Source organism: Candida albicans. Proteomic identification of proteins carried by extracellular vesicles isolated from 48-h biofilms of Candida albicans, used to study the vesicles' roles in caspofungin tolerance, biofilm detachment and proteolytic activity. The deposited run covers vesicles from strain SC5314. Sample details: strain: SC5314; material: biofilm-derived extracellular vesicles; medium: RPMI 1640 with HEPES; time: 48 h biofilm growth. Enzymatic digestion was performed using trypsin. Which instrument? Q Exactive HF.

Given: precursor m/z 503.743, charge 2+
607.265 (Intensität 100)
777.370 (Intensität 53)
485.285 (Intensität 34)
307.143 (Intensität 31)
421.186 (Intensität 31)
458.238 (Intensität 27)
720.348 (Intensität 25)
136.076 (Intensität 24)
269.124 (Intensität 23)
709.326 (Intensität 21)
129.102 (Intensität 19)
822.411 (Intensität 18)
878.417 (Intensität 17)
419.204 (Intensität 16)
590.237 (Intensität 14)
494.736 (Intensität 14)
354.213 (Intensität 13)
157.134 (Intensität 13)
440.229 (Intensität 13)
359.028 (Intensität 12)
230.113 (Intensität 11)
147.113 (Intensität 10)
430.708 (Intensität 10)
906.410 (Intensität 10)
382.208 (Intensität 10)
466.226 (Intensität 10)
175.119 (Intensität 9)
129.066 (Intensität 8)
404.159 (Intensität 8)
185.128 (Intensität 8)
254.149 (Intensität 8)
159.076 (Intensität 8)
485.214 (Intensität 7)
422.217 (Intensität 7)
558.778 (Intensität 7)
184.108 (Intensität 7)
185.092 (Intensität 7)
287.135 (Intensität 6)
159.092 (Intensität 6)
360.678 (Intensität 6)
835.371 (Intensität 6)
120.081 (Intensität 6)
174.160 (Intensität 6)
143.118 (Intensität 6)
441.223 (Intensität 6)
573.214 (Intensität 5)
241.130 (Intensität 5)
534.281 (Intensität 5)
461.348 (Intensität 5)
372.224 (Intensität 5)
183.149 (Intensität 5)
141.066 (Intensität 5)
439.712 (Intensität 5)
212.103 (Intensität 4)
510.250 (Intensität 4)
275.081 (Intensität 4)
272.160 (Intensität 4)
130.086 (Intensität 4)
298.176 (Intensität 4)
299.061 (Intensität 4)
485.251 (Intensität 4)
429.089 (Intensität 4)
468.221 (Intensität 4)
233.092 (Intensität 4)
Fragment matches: 607.27 = y4, 777.37 = y6, 307.14 = y2, 421.19 = y3, 458.24 = internal-TGIW, 720.35 = y5, 269.12 = b4-18, 129.10 = y1-18, 878.42 = y7, 590.24 = y4-17, 494.74 = parent-18^2, 230.11 = b3, 147.11 = y1, 430.71 = y7-18^2, 382.21 = b5-18, 466.23 = y8-18^2, 129.07 = b2, 404.16 = y3-17, 254.15 = internal-TGI-18, 159.08 = internal-TG, 287.14 = b4, 159.09 = immonium W, 360.68 = y5^2, 141.07 = internal-TG-18, 439.71 = y7^2, 212.10 = b3-18, 275.08 = internal-NC[+57.0215], 272.16 = internal-TGI, 130.09 = y1-17
Call: GATGIWNC[+57.0215]K
Confidence in the match: very high, 99%
Molecular formula: C43H67N13O13S; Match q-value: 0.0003; Species: Candida albicans; Measured neutral mass: 1005.471 Da